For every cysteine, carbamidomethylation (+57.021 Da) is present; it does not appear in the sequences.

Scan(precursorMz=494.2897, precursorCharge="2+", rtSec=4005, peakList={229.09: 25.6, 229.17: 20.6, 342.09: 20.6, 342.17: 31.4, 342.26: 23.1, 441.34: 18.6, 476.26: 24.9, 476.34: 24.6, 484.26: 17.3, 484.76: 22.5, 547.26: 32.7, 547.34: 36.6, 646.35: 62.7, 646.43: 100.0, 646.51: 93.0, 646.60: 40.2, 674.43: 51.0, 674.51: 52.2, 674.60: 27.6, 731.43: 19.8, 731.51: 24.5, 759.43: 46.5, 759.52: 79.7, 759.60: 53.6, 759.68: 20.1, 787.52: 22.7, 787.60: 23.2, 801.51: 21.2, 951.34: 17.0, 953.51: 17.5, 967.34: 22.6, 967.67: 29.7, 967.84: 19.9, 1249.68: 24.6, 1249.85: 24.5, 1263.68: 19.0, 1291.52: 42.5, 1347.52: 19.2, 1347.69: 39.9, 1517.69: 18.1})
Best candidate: DLIVAITDK (0.99)
Mods: none; Molecular formula: C44H78N10O15; Calculated monoisotopic mass: 986.5648 Da; Precursor error: +0.0 ppm; Cleavages seen: 4 of 8; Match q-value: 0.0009; Measured neutral mass: 986.565 Da
Peak annotations:
ion	m/z
b2	229.09
b3	342.17
b4	441.34
y4	476.26
a5	484.26
y5	547.34
y6	646.43
y7	759.52

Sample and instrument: The study covers Mycoplasmoides genitalium G37 and Mycoplasma mycoides subsp. capri str. GM12. Sample conditions: strain: JCVI-Syn3A; material: membrane-enriched cell fraction; genotype: synthetic minimal genome; medium: SP4 medium with 3 mg/mL maltose; time: stationary phase; extract: trypsin/Lys-C digest, C18 cleanup. The digest was prepared with trypsin. The instrument was LTQ Orbitrap Velos Pro. The fragment scans are low resolution (about ±0.5 m/z).